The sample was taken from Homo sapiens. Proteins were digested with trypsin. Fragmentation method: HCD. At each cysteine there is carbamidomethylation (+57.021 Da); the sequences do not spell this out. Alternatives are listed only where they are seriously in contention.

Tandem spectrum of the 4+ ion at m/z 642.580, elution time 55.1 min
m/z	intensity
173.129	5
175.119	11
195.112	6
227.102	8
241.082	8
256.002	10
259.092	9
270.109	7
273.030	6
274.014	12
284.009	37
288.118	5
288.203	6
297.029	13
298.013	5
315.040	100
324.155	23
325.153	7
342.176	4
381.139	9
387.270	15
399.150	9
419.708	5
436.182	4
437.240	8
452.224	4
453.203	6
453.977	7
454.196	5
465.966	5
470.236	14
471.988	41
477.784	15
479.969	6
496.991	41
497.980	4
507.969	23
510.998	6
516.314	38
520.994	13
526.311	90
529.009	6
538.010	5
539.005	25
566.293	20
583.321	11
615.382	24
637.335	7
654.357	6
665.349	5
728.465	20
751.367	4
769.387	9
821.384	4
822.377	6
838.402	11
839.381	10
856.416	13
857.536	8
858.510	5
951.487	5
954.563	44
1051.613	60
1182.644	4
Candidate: QLNNLADSIEEGTMPPELVEVIR
Estimated probability: 0.99
PTMs: none
Chemical formula: C110H183N29O39S
Theoretical neutral mass: 2566.2949 Da
Share of listed intensity explained: 54%
From protein: Guanine nucleotide-binding protein G(t) subunit alpha-2 (GNAT2, P19087)
What each peak is: 526.311 -> y9^2, 1051.613 -> y9, 954.563 -> y8, 516.314 -> y4, 615.382 -> y5, 324.155 -> PPE internal, 566.293 -> b5-NH3, 728.465 -> y6, 477.784 -> y8^2, 387.270 -> y3, 470.236 -> b4, 856.416 -> b8, 838.402 -> b8-H2O, 583.321 -> b5, 175.119 -> y1, 769.387 -> b7, 259.092 -> EE internal, 227.102 -> PE internal, 437.240 -> PPEL internal, 241.082 -> EE-H2O internal, 270.109 -> EGT-H2O internal, 637.335 -> b6-NH3, 195.112 -> PP internal, 288.203 -> y2, 654.357 -> b6, 288.118 -> EGT internal, 951.487 -> b9-H2O, 665.349 -> PPELVE internal, 751.367 -> b7-H2O, 452.224 -> b4-H2O, 1182.644 -> y10, 342.176 -> LNN internal